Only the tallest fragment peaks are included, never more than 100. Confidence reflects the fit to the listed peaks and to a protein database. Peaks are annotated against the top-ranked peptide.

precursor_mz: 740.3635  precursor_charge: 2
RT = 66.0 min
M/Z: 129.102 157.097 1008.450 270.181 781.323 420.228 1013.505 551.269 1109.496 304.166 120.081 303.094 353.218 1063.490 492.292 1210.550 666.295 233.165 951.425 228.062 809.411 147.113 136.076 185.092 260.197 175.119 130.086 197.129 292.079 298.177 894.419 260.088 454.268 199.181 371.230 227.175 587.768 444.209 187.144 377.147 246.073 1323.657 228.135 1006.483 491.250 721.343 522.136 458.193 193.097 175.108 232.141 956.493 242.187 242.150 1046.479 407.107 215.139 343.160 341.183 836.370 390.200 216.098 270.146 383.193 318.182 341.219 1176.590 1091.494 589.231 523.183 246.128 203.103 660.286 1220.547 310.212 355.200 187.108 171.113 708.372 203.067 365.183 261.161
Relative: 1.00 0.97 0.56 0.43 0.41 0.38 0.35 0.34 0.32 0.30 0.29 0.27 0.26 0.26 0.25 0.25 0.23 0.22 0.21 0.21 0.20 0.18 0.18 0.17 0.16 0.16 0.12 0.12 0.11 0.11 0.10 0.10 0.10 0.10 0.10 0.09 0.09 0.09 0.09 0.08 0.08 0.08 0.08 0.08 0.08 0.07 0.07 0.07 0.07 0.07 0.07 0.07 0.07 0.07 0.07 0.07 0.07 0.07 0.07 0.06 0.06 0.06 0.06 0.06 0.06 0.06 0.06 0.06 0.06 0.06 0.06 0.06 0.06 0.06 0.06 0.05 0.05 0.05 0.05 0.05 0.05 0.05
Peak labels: [(147.11, "y1 +K"), (260.20, "y2 +L"), (420.23, "y3 +C(cam)"), (551.27, "y4 +M"), (666.30, "y5 +D"), (781.32, "y6 +D"), (951.43, "y8 +GI"), (1008.45, "y9 +G"), (1109.50, "y10 +T"), (1210.55, "y11 +T"), (157.10, "b1 +(carb)-I"), (270.18, "b2 +L"), (371.23, "b3 +T"), (130.09, "y1-NH3"), (1091.49, "y10-H2O"), (353.22, "b3-H2O"), (454.27, "b4-H2O"), (129.10, "a1"), (242.19, "a2"), (171.11, "int. GI"), (175.11, "int. TT-CO"), (185.09, "int. TT-H2O"), (187.14, "int. LT-CO"), (197.13, "int. LT-H2O"), (203.10, "int. TT"), (215.14, "int. LT"), (216.10, "int. TGG"), (228.14, "int. GGI"), (292.08, "int. MC(cam)"), (343.16, "int. GGID"), (407.11, "int. DMC(cam)"), (522.14, "int. DDMC(cam)")]
Match: (carb)-ILTTGGIDDMC(cam)LK (almost certain, 99%)
Chemical formula: C61H106N16O22S2; Calculated monoisotopic mass: 1478.7109 Da; Mass error: +1.0 ppm; Bonds covered: 11 of 12; Protein's organism: Homo sapiens; Measured neutral mass: 1478.712 Da

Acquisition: organism=Homo sapiens. Experimental condition: clinical group: histologically normal; time: adult; material: monocytes; extract: basic reversed-phase peptide fractionation; method: basic reversed-phase fractionation, LTQ Orbitrap Elite; fraction: 27. The peptide ions were fragmented by HCD.